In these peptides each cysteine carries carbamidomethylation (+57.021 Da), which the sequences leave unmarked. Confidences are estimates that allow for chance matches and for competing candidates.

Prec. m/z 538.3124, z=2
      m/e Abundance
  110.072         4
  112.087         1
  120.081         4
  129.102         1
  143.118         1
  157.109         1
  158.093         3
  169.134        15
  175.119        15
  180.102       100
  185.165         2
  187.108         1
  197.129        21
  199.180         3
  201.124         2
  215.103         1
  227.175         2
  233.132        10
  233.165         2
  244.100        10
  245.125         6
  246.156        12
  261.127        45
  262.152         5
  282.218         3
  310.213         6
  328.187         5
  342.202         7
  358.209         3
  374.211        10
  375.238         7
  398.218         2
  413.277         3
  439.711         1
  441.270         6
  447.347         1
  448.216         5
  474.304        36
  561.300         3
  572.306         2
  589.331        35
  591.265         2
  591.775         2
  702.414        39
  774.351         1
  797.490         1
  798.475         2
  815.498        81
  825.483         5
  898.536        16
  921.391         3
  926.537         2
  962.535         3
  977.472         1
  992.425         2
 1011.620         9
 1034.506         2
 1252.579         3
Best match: LM[+15.9949]LLDVISR
Confidence: 0.99
Modifications: oxidation on M2
Elemental formula: C47H86N12O14S
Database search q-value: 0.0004
Order taken from the database: none
Assigned peaks:
| m/z | ion |
|---|---|
| 112.09 | R-NH3 immonium |
| 157.11 | y1-H2O |
| 158.09 | y1-NH3 |
| 175.12 | y1 |
| 187.11 | int. DV-CO |
| 197.13 | b2-CH4SO |
| 199.18 | int. LL-CO |
| 201.12 | int. IS |
| 215.10 | int. DV |
| 227.18 | int. LL |
| 233.13 | a2 |
| 245.13 | y2-NH3 |
| 261.13 | b2 |
| 262.15 | y2 |
| 310.21 | b3-CH4SO |
| 328.19 | int. LDV |
| 342.20 | int. LLD |
| 358.21 | y3-NH3 |
| 374.21 | b3 |
| 375.24 | y3 |
| 441.27 | int. LLDV |
| 474.30 | y4 |
| 572.31 | y5-NH3 |
| 589.33 | y5 |
| 702.41 | y6 |
| 797.49 | y7-H2O |
| 798.48 | y7-NH3 |
| 815.50 | y7 |
| 898.54 | y8-CH4SO |
| 962.54 | y8 |

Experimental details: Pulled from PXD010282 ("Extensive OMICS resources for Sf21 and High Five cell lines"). The study's record names Spodoptera frugiperda and Trichoplusia ni. Conditions of this sample: strain: Sf21; material: cells; extract: tryptic peptides, high pH reversed-phase prefractionated; method: MaxQuant Andromeda peak list, HCD FTMS. Protease for the digest: trypsin. Where isotope peaks gave a fragment's charge, it was converted to its singly charged m/z.